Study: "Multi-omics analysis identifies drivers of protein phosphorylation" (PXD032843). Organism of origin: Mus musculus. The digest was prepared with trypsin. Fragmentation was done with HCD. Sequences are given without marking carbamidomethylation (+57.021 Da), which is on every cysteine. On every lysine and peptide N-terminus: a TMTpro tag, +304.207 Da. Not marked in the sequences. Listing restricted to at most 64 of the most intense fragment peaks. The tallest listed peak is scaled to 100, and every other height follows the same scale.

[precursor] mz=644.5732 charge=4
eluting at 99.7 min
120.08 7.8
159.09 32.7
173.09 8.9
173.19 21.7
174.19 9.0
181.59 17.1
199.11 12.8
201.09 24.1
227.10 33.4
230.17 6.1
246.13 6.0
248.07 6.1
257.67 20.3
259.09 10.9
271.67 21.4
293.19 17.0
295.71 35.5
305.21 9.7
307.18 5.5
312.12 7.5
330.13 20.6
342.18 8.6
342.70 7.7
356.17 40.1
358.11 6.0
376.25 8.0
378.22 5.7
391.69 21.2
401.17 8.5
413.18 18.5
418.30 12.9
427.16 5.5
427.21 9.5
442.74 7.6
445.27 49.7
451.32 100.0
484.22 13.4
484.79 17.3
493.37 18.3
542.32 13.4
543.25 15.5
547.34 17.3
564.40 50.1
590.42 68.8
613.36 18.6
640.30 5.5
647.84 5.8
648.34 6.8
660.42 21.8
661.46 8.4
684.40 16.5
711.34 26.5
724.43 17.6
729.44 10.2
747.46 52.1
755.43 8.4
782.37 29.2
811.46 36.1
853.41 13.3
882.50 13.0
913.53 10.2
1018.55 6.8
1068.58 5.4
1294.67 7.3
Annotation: y1 = 451.32, y2 = 564.40, y3 = 724.43, y4 = 811.46, y5 = 882.50, y6 = 1068.58, y8 = 1294.67, y8^2+ = 647.84, b1 = 376.25, b2 = 543.25, b3 = 640.30, b4 = 711.34, b5 = 782.37, b6 = 853.41, b2-H3PO4 = 445.27, b3-H3PO4 = 542.32, b4-H3PO4 = 613.36, b5-H3PO4 = 684.40, b6-H3PO4 = 755.43, internal AE-CO = 173.09, internal PE-CO = 199.11, internal AE = 201.09, internal PE = 227.10, internal SC = 248.07, internal EE = 259.09, internal AEE-H2O = 312.12, internal AEE = 330.13, internal AAEE = 401.17, internal PEW = 413.18, internal PEWA = 484.22, Imm-W = 159.09, whole tag = 305.21, y8^2+ iso1 = 648.34
Suggested sequence: AS[Phospho]PAAAEEAVPEWASCLK 99%
Modified residues: phosphorylation on S2
Precursor mass error: -1.9 ppm
Bond coverage: 13 of 17
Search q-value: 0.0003
From protein: Synaptopodin (Synpo, Q8CC35)
Measured neutral mass: 2574.264 Da
Residues whose order the peaks leave open: E7-V10, P11-E12